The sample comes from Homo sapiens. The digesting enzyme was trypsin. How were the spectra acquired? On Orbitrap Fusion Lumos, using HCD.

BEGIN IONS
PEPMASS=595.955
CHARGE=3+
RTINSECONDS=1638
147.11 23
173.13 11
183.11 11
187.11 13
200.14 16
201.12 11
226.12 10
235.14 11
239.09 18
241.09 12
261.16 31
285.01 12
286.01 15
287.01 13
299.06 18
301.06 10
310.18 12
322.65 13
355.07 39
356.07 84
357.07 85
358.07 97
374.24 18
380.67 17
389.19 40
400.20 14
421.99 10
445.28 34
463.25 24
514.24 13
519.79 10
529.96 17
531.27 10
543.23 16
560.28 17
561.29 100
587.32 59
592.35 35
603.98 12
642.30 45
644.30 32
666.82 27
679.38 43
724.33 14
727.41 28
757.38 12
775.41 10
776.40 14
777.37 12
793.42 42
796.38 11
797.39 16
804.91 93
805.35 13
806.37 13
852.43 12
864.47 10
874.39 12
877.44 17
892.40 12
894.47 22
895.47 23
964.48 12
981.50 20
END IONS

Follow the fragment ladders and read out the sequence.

The precursor sits at m/z 595.955 with charge 3+, so the neutral mass is 1784.843 Da.

Starting from water plus a proton (19.018), the y series reads from the C-terminus:
y1 147.11: +128.09 = K
y2 261.16: +114.05 = N
y3 374.24: +113.08 = L/I
y4 445.28: +71.04 = A
y5 592.35: +147.07 = F
y6 679.38: +87.03 = S
y7 793.42: +114.04 = N
y8 894.47: +101.05 = T
y9 981.50: +87.03 = S
Beyond the last y ion, up to the whole peptide (MH+): 804.35 = a stretch that the mass alone does not identify

Reading from the N-terminal end, the b series starts at a proton (1.007):
b(n) 400.20: +399.19 = a stretch that the mass alone does not identify
b(n) 514.24: +114.04 = N
b(n) 642.30: +128.06 = Q
b(n) 892.40: +250.10 = tentatively S + Y, order unknown

Joining the ladders at b 642.30 and y 981.50: 163.06 = Y

Partial sequence: [gap 399.19]NQYSTNSFALNK. L stands for leucine or isoleucine, which have the same mass.

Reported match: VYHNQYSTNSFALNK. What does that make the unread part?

- VYH: calculated 399.191, observed 399.19
Peptide mass: 1784.848 Da (calculated).

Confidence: 0.99
Matched peaks: 642.30 -> b5, 679.38 -> y6, 793.42 -> y7, 592.35 -> y5, 445.28 -> y4, 261.16 -> y2, 895.47 -> y8 M+1, 147.11 -> y1, 894.47 -> y8, 981.50 -> y9, 374.24 -> y3, 877.44 -> y8-NH3, 543.23 -> internal-YHNQ, 400.20 -> b3, 776.40 -> y7-NH3, 514.24 -> b4, 964.48 -> y9-NH3, 874.39 -> b7-H2O, 892.40 -> b7, 235.14 -> a2, 775.41 -> y7-H2O